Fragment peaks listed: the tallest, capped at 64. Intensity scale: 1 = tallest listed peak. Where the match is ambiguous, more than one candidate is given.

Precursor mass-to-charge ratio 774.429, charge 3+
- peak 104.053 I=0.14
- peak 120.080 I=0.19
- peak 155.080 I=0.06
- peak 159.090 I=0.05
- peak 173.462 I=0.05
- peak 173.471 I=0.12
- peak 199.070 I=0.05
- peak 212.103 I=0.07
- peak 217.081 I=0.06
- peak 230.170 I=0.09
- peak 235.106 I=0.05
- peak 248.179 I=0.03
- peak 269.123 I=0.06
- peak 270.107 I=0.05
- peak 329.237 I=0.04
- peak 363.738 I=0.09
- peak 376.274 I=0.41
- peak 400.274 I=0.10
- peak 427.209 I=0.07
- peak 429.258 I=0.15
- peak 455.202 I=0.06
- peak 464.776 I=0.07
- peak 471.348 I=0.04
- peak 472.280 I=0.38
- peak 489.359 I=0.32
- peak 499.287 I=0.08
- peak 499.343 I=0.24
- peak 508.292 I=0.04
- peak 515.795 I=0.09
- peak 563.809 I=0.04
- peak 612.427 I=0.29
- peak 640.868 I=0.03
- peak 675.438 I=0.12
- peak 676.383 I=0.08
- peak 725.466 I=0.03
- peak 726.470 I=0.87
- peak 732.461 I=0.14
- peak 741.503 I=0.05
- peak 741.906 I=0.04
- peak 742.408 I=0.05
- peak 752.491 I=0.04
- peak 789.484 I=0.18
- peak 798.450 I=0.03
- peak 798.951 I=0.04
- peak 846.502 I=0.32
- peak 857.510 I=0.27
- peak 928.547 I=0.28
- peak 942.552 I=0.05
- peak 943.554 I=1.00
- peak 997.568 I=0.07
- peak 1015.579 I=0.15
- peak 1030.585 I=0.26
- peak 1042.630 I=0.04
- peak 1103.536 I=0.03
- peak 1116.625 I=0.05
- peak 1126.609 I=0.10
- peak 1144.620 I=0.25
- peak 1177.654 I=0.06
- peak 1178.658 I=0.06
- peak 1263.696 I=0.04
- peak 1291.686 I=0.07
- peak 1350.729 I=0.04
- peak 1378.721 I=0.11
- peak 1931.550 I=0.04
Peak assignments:
376.274,y1
489.359,y2
675.438,y3
732.461,y4
789.484,y5
846.502,y6
943.554,y7
472.280,y7++
1030.585,y8
515.795,y8++
1177.654,y9
329.237,b1
400.274,b2
499.343,b3
612.427,b4
726.470,b5
857.510,b6
928.547,b7
1015.579,b8
1144.620,b9
1291.686,b10
1378.721,b11
997.568,b8-H2O
1126.609,b9-H2O
471.348,a3
1116.625,a9
1263.696,a10
1350.729,a11
155.080,internal PG
199.070,internal SE-H2O
212.103,internal PGG
217.081,internal SE
235.106,internal FS
269.123,internal PGGG
455.202,internal PGGGW
104.053,imm(M)
120.080,imm(F)
159.090,imm(W)
230.170,whole tag
1178.658,y9 isotope
Plausible peptides:
1. (tmt)-VAVLNMASEFSPGGGWLK(tmt) (prob. 0.99)
Modifications: a TMT 6/10/11-plex tag on the N-terminus and a TMT 6/10/11-plex tag on K18; Chemical formula: C101[13C]8H171N23[15N]2O28S; Monoisotopic mass: 2320.2655 Da; Neutral mass: 2320.265 Da

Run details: The sample derives from Thermochaetoides thermophila. Recorded for this sample: strain: CGMCC 3.17990; material: mycelium; medium: CCM medium; time: 3 days growth; temperature: 30, 50 and 55 °C mixed in one TMT set; fraction: 8. enzyme=trypsin. The spectra come from Q Exactive Plus, and fragmentation was by HCD.